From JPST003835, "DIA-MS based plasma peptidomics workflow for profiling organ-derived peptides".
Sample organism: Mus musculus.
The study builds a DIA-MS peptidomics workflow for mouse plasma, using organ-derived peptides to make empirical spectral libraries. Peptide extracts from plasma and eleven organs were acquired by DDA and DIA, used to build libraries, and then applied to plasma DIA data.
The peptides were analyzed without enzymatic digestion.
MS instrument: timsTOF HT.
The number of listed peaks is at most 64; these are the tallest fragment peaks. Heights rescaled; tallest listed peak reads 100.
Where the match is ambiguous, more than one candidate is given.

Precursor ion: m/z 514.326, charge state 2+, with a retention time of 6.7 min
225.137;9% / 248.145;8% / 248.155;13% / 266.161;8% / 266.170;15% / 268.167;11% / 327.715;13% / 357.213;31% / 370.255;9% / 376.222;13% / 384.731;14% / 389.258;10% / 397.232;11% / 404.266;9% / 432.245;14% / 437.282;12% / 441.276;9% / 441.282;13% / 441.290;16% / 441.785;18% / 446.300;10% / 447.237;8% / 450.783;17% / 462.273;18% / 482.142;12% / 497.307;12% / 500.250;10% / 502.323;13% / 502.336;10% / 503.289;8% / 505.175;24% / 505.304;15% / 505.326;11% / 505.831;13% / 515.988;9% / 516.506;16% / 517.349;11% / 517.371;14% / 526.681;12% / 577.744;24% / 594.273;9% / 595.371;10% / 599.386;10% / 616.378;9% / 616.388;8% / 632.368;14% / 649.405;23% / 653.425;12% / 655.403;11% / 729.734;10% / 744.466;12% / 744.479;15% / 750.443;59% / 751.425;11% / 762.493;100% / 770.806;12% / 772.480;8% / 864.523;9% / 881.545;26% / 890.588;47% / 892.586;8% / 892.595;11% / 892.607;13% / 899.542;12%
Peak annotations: y4 502.336 | y5 649.405 | y6 762.493 | y7 890.588 | b2 266.161 | b5++ 327.715 | b6++ 384.731 | b7 881.545 | b7++ 441.276 | y3-NH3 357.213 | y7-NH3++ 437.282 | b2-H2O 248.155 | b6-H2O 750.443 | b6-NH3 751.425 | b6-NH3++ 376.222 | b7-NH3 864.523 | parent-H2O++ 505.326 | internal-KLF 389.258 | internal-KLFK 517.349 | parent-H2O++ 13C 505.831
Potential peptides:
- HKLFKNLK: 99%
Modifications: none; Elemental formula: C49H82N14O10; Monoisotopic mass: 1026.6338 Da; Intensity explained: 45%; Order not shown by the fragments: none